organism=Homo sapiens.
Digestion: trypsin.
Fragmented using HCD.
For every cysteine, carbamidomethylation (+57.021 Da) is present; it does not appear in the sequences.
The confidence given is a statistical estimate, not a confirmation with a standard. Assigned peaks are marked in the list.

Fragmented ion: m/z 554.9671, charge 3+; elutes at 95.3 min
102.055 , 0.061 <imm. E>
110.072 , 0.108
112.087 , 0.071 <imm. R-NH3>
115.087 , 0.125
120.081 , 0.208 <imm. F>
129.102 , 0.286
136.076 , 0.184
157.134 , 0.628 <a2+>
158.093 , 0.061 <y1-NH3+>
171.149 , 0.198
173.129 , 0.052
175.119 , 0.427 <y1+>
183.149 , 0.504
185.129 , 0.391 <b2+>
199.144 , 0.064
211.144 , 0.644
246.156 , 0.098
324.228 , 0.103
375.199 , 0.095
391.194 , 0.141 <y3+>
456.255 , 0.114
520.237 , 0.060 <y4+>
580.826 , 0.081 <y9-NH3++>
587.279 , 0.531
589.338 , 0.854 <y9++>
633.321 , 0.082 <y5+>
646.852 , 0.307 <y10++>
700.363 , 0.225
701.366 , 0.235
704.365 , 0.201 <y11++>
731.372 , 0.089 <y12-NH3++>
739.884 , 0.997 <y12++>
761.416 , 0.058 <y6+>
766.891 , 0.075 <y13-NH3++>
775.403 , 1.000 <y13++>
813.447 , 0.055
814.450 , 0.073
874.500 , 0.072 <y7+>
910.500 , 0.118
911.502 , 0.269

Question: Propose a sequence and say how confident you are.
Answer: {"LAADDFRIKLESER": 0.99}